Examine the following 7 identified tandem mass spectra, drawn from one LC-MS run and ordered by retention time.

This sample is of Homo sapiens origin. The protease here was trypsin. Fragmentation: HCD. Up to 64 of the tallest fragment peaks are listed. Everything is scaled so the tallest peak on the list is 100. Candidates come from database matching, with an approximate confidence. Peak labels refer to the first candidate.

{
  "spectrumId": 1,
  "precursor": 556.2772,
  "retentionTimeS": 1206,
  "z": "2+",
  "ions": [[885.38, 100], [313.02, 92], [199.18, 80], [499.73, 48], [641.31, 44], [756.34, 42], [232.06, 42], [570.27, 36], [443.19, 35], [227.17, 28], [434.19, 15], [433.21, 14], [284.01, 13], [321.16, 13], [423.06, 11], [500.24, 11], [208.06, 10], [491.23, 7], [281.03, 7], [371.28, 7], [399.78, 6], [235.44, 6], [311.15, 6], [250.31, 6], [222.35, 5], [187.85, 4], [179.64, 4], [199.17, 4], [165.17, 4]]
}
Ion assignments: y8+ (885.38), a2+ (199.18), y9++ (499.73), y6+ (641.31), y7+ (756.34), y5+ (570.27), y8++ (443.19), b2+ (227.17), y8-H2O++ (434.19), y4+ (433.21), y6++ (321.16), y9-NH3++ (491.23)
Putative peptide: IIEDAHNSGR - 0.99

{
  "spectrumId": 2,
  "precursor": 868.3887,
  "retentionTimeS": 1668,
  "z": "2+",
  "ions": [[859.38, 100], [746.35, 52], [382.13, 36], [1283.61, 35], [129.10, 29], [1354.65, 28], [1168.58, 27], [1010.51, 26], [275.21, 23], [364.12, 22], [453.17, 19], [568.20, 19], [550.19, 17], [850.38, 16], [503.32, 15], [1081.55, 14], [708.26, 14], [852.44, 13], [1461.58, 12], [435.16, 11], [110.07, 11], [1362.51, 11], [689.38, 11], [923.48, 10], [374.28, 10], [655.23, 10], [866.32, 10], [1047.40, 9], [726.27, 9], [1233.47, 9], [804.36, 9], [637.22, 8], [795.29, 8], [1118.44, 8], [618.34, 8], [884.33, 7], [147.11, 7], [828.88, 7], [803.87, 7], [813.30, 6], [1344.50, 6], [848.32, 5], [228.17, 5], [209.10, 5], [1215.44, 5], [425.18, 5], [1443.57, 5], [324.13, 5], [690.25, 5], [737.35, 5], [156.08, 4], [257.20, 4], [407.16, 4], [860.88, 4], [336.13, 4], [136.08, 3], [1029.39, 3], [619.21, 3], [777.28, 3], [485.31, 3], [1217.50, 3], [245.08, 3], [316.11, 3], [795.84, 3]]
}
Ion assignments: precursor-H2O++ (859.38), y14++ (746.35), b3+ (382.13), y12+ (1283.61), y1-H2O+ (129.10), y13+ (1354.65), y11+ (1168.58), y9+ (1010.51), y2+ (275.21), b3-H2O+ (364.12), b4+ (453.17), b5+ (568.20), b5-H2O+ (550.19), y4+ (503.32), y10+ (1081.55), b7-H2O+ (708.26), y7+ (852.44), b14+ (1461.58), b4-H2O+ (435.16), immonium H (110.07), b13+ (1362.51), y6+ (689.38), y8+ (923.48), y3+ (374.28), b6+ (655.23), b9-H2O+ (866.32), b10+ (1047.40), b7+ (726.27), b12+ (1233.47), b6-H2O+ (637.22), b8-H2O+ (795.29), b11+ (1118.44), y5+ (618.34), b9+ (884.33), y1+ (147.11), y15++ (803.87), b8+ (813.30), b13-H2O+ (1344.50), internal VK (228.17), internal HA (209.10), b12-H2O+ (1215.44), a4+ (425.18), b14-H2O+ (1443.57), internal DHA (324.13), y14-H2O++ (737.35), y2-H2O+ (257.20), immonium Y (136.08), b10-H2O+ (1029.39), y4-H2O+ (485.31), b2+ (245.08), internal ADE (316.11)
Putative peptide: EDHADSASAYADEVKK - 0.99

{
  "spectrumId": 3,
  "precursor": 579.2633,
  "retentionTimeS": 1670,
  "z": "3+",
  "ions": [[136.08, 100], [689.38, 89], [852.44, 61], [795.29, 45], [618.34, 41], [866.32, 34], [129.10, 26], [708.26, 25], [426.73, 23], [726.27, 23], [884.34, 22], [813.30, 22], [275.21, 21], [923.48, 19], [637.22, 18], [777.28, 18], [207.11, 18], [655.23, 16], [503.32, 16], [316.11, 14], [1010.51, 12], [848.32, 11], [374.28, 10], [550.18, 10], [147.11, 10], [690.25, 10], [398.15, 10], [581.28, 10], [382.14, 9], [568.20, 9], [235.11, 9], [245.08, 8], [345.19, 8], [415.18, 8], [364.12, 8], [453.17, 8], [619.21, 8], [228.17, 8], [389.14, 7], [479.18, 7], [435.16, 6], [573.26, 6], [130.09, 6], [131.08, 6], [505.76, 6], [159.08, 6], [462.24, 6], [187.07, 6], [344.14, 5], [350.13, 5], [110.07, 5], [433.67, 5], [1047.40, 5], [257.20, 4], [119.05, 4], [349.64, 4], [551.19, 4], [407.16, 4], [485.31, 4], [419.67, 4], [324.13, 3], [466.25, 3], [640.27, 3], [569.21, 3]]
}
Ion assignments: immonium Y (136.08), y6+ (689.38), y7+ (852.44), b8-H2O+ (795.29), y5+ (618.34), b9-H2O+ (866.32), y1-H2O+ (129.10), b7-H2O+ (708.26), y7++ (426.73), b7+ (726.27), b9+ (884.34), b8+ (813.30), y2+ (275.21), y8+ (923.48), b6-H2O+ (637.22), internal AY-CO (207.11), b6+ (655.23), y4+ (503.32), internal ADE (316.11), y9+ (1010.51), y3+ (374.28), b5-H2O+ (550.18), y1+ (147.11), b8-H2O++ (398.15), b3+ (382.14), b5+ (568.20), internal AY (235.11), b2+ (245.08), y6++ (345.19), internal ADEV (415.18), b3-H2O+ (364.12), b4+ (453.17), internal VK (228.17), internal YADE (479.18), b4-H2O+ (435.16), precursor-H2O+++ (573.26), y1-NH3+ (130.09), internal SA-CO (131.08), y9++ (505.76), internal SA (159.08), y8++ (462.24), internal AD (187.07), internal DEV (344.14), internal YAD (350.13), immonium H (110.07), b9-H2O++ (433.67), b10+ (1047.40), y2-H2O+ (257.20), b8++ (407.16), y4-H2O+ (485.31), internal DHA (324.13)
Putative peptide: EDHADSASAYADEVKK - 0.99

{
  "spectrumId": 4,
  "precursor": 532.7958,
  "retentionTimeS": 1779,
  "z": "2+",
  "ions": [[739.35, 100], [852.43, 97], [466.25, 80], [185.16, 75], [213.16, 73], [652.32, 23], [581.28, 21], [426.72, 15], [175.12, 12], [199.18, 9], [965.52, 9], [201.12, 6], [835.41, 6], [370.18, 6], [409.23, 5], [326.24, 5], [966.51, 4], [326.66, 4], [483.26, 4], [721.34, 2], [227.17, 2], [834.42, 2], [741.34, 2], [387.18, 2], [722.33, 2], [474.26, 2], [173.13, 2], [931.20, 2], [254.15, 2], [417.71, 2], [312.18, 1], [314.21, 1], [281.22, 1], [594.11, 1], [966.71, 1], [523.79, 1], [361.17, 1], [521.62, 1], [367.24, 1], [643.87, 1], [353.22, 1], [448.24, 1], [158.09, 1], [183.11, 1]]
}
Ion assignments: y7+ (739.35), y8+ (852.43), y4+ (466.25), a2+ (185.16), b2+ (213.16), y6+ (652.32), y5+ (581.28), y8++ (426.72), y1+ (175.12), internal LL-CO (199.18), y9+ (965.52), internal LS (201.12), y7++ (370.18), y3+ (409.23), b3+ (326.24), y6++ (326.66), y9++ (483.26), y7-H2O+ (721.34), internal LL (227.17), y8-H2O+ (834.42), internal LSAD (387.18), y9-H2O++ (474.26), internal LS-CO (173.13), y8-H2O++ (417.71), y2+ (312.18), internal LLS (314.21), precursor-H2O++ (523.79), y7-H2O++ (361.17), y4-H2O+ (448.24), y1-NH3+ (158.09), internal LS-H2O (183.11)
Putative peptide: VLLSADGPHR - 0.99

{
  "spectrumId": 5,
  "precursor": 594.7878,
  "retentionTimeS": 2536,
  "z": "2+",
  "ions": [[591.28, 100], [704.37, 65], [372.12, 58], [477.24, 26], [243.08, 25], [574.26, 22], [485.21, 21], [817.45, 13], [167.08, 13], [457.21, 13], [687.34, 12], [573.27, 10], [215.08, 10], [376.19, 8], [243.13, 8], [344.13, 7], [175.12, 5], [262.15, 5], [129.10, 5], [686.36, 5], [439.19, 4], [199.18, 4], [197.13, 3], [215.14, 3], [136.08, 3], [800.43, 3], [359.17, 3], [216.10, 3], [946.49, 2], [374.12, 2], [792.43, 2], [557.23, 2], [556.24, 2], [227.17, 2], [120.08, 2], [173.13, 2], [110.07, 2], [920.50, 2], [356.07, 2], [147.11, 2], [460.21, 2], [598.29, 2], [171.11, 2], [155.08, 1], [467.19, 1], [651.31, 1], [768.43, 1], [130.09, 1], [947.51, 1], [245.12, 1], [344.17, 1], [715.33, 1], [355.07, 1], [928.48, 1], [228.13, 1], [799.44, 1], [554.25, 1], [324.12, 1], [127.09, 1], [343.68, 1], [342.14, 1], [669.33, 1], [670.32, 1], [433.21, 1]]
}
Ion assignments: y5+ (591.28), y6+ (704.37), b3+ (372.12), y4+ (477.24), b2+ (243.08), y5-NH3+ (574.26), b4+ (485.21), y7+ (817.45), a4+ (457.21), y6-NH3+ (687.34), y5-H2O+ (573.27), a2+ (215.08), y3+ (376.19), internal EL (243.13), a3+ (344.13), y1+ (175.12), y2+ (262.15), y6-H2O+ (686.36), internal LL-CO (199.18), internal EL-CO (215.14), y7-NH3+ (800.43), y3-NH3+ (359.17), internal NT (216.10), y8+ (946.49), internal LL (227.17), y4-NH3+ (460.21), b5+ (598.29), b4-H2O+ (467.19), y2-NH3+ (245.12), y6-NH3++ (344.17), y8-H2O+ (928.48), internal LN (228.13), y7-H2O+ (799.44), y6-H2O++ (343.68)
Putative peptide: (pyro)-QMELLNTNSR - 0.99

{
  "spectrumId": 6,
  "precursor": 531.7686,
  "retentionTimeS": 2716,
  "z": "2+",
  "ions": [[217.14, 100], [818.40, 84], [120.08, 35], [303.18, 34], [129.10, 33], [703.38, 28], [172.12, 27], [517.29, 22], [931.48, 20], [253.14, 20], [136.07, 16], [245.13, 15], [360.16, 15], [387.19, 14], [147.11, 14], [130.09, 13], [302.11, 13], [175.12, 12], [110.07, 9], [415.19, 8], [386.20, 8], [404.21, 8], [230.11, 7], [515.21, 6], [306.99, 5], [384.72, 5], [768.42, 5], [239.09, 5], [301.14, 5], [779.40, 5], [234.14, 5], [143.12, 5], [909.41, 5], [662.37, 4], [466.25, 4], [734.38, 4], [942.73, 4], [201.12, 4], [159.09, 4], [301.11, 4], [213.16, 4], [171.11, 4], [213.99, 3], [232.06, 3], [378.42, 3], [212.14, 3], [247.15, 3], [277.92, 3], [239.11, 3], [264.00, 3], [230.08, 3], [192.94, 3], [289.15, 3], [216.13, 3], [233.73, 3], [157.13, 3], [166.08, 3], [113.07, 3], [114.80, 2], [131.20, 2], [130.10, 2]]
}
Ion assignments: a2+ (217.14), y6+ (818.40), y1-H2O+ (129.10), y5+ (703.38), y4+ (517.29), y7+ (931.48), b2+ (245.13), b3+ (360.16), y3-NH3+ (387.19), y1+ (147.11), y1-NH3+ (130.09), internal DW (302.11), internal LDW (415.19), y3-H2O+ (386.20), y3+ (404.21), y7++ (466.25), immonium W (159.09)
Putative peptide: MLDWLQEK - 0.99

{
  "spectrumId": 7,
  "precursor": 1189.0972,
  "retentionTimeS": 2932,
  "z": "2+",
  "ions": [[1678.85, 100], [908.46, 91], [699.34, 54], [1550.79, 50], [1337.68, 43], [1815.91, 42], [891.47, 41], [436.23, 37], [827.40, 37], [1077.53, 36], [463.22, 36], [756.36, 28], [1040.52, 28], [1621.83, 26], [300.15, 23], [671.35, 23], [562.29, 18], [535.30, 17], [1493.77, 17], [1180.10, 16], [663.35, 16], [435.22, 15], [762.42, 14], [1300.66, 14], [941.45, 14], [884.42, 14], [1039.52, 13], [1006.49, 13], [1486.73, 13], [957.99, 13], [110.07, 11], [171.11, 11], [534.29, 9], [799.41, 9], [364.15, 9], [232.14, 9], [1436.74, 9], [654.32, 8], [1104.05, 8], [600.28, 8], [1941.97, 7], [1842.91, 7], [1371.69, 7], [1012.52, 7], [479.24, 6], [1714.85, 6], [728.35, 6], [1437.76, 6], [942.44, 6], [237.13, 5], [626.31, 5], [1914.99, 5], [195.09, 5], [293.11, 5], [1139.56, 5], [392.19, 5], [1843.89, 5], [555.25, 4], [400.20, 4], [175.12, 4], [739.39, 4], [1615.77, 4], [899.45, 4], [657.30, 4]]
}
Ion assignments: y17+ (1678.85), y18++ (908.46), b6+ (699.34), y15+ (1550.79), y12+ (1337.68), y18+ (1815.91), y8+ (891.47), y4+ (436.23), b8+ (827.40), y10+ (1077.53), b4+ (463.22), b7+ (756.36), b11+ (1040.52), y16+ (1621.83), b3+ (300.15), a6+ (671.35), b5+ (562.29), y5+ (535.30), y14+ (1493.77), precursor-H2O++ (1180.10), y6+ (663.35), a4+ (435.22), y7+ (762.42), b13+ (1300.66), b10+ (941.45), b9+ (884.42), y20++ (1039.52), y9+ (1006.49), b15+ (1486.73), y19++ (957.99), immonium H (110.07), b2+ (171.11), a5+ (534.29), a8+ (799.41), internal AEY (364.15), y2+ (232.14), y13+ (1436.74), y21++ (1104.05), b19+ (1941.97), b18+ (1842.91), b14+ (1371.69), a11+ (1012.52), b17+ (1714.85), internal VH (237.13), y19+ (1914.99), internal HG (195.09), internal EY (293.11), y22++ (1139.56), internal YVH (400.20), y1+ (175.12), b16+ (1615.77), y18-H2O++ (899.45)
Putative peptide: VAEYVHGAGGVFIADEVQVGFGR - 0.99